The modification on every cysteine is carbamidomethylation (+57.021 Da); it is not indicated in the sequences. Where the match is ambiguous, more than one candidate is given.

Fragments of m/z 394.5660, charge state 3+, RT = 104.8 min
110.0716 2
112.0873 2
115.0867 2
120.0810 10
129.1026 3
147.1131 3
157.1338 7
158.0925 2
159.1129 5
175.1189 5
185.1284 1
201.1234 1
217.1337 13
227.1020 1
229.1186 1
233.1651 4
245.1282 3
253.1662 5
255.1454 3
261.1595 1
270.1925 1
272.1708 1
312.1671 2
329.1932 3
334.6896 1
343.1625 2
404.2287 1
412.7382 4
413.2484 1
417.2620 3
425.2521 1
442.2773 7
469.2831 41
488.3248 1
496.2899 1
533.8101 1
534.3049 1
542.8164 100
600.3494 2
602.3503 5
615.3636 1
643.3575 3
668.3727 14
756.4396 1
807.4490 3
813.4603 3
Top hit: PFLRPELGPR
Posterior probability: 0.99
Close rivals: none found
Formula: C55H88N16O13
Theoretical neutral mass: 1180.6717 Da
Precursor mass error: +3.8 ppm
Share of listed intensity explained: 82%
Bond coverage: 8 of 9
Source protein: Ubiquitin conjugation factor E4 B (UBE4B, O95155)
Position in protein: 1107-1116
Protein's organism: Homo sapiens
Precursor neutral mass: 1180.676 Da
Matched peaks: 112.0873 = Imm-R-NH3; 120.0810 = Imm-F; 158.0925 = y1-NH3; 175.1189 = y1; 217.1337 = a2; 227.1020 = int. PE; 233.1651 = int. FL-CO; 245.1282 = b2; 255.1454 = y2-NH3; 261.1595 = int. FL; 270.1925 = int. LR; 272.1708 = y2; 312.1671 = y3-NH3; 329.1932 = y3; 334.6896 = y6++; 404.2287 = y7-NH3++; 412.7382 = y7++; 417.2620 = int. FLR; 425.2521 = y4-NH3; 442.2773 = y4; 469.2831 = y8++; 496.2899 = int. LRPE; 533.8101 = y9-H2O++; 534.3049 = y9-NH3++; 542.8164 = y9++; 668.3727 = y6; 807.4490 = y7-NH3

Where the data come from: The origin of the sample is Homo sapiens. Conditions of this sample: material: cell line; strain: TOV112DR. Enzyme used for proteolysis: trypsin. How were the ions fragmented? By HCD.